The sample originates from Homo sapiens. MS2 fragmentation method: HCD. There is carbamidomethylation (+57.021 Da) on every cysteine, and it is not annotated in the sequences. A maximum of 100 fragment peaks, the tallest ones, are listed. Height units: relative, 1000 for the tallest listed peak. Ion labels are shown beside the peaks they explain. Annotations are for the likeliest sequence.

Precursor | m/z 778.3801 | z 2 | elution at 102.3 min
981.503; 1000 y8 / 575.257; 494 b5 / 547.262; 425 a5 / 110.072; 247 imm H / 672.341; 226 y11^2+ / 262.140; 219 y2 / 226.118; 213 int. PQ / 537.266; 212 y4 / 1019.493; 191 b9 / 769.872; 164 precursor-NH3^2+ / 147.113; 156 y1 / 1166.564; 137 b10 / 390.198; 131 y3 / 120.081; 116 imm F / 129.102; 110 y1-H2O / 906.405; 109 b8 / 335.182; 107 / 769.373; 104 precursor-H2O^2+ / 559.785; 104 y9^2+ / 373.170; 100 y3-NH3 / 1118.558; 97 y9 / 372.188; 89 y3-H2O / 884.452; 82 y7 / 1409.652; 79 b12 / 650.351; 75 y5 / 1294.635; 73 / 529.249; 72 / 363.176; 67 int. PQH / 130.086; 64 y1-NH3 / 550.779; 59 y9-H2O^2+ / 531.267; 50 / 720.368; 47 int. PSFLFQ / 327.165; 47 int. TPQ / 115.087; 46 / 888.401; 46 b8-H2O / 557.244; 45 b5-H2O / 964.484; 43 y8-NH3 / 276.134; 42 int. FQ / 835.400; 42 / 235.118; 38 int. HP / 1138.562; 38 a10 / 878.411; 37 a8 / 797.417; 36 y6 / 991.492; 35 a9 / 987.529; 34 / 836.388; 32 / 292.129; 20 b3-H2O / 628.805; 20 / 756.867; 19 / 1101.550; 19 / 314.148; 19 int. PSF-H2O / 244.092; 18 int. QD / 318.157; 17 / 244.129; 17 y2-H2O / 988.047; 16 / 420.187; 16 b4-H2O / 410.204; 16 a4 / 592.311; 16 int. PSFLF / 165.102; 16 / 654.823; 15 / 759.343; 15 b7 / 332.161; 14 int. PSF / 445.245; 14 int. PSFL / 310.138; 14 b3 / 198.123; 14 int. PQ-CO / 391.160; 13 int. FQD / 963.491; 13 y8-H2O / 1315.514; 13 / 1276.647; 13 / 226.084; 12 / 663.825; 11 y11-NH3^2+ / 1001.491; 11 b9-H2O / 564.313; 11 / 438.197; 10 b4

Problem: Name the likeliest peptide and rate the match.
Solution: [-17.0265]-QTPQHPSFLFQDK
ID confidence: 0.99

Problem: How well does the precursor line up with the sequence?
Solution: Calculation gives m/z 778.3806, hence an error of -0.7 ppm.